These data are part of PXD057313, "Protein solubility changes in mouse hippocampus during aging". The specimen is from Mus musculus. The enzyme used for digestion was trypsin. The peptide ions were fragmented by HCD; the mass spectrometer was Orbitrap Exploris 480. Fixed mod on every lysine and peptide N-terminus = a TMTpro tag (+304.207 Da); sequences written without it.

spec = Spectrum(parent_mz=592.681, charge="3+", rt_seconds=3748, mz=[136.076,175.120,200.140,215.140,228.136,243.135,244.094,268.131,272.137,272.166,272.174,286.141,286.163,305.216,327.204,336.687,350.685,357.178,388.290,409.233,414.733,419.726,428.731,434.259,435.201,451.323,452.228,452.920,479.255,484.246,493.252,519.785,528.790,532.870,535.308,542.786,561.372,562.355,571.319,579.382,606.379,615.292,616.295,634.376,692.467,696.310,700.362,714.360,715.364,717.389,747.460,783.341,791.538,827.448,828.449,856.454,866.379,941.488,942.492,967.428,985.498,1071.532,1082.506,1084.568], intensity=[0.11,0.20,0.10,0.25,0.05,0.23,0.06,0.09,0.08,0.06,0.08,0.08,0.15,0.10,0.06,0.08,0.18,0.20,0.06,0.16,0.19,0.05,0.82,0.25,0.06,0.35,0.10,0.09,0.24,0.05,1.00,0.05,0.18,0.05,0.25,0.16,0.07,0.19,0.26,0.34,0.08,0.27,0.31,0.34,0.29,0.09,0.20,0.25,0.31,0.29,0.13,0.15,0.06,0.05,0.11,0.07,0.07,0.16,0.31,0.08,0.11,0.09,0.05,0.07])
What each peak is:
ion	m/z
y1 +K	451.323
y2 +Q	579.382
y3 +I	692.467
y4 +V	791.538
b1 +E	434.259
b2 +H	571.319
b2++	286.163
b3 +E	700.362
b3++	350.685
b4 +R	856.454
b4++	428.731
b5 +E	985.498
b5++	493.252
b6 +V	1084.568
b6++	542.786
y2-H2O	561.372
y2-NH3	562.355
b4-H2O++	419.726
b5-H2O++	484.246
whole tag	305.216
First choice: EHEREVIQK
P(correct): 50%
Other possibilities: EHEREVLQK, probability 50%
Leucine and isoleucine cannot be told apart here.
Likely co-fragmented peptide: ETVITM(ox)SGDDHPR [z=3] - y1 175.120, y2 272.174, y3 409.233, b2 535.308, b3 634.376, y6 696.310, b4 747.460, y7 783.341